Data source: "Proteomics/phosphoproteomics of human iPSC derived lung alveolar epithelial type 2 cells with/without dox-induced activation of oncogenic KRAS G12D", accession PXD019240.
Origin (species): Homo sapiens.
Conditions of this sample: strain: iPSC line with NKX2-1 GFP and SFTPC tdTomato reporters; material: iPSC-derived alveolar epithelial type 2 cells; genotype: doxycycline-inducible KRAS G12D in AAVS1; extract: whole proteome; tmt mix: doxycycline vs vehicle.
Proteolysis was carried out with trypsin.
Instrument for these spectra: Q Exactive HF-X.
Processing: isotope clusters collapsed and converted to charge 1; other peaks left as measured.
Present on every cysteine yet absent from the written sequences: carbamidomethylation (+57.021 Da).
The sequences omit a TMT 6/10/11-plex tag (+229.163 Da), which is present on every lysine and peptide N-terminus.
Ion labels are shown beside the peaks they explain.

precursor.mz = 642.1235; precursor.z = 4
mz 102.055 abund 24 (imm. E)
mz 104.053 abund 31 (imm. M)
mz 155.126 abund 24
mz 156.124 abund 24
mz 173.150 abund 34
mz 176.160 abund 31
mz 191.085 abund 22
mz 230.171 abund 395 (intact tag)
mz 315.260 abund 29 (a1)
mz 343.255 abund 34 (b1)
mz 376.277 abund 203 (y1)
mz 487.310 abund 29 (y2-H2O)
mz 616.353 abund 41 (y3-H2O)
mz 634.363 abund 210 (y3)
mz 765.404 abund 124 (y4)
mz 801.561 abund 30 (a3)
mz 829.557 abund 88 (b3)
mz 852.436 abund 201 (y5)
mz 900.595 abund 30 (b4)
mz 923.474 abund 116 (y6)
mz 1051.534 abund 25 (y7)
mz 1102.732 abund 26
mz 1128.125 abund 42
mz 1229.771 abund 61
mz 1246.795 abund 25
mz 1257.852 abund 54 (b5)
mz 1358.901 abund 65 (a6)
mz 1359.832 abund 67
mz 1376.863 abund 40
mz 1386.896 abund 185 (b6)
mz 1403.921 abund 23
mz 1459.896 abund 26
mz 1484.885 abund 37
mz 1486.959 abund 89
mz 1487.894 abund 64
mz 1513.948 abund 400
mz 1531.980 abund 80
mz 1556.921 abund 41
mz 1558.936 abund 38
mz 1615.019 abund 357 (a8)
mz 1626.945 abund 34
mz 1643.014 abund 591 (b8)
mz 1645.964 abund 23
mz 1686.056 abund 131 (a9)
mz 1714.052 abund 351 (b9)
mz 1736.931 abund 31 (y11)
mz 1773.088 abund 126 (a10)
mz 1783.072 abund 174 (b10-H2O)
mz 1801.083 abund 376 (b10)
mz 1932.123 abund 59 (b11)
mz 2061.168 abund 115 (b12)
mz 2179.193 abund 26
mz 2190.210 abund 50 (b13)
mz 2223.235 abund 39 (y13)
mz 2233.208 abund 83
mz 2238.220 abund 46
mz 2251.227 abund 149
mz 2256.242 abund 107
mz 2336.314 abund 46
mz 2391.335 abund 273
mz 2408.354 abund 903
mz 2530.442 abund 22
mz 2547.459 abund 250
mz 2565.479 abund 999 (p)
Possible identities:
  LKEAKEQQASMEEK: near certain, 99%
Matched intensity: 63%
Bonds covered: 12 of 13
Source protein: Nucleoprotein TPR (TPR, P12270)
Residues: 261-274
Taxon: Homo sapiens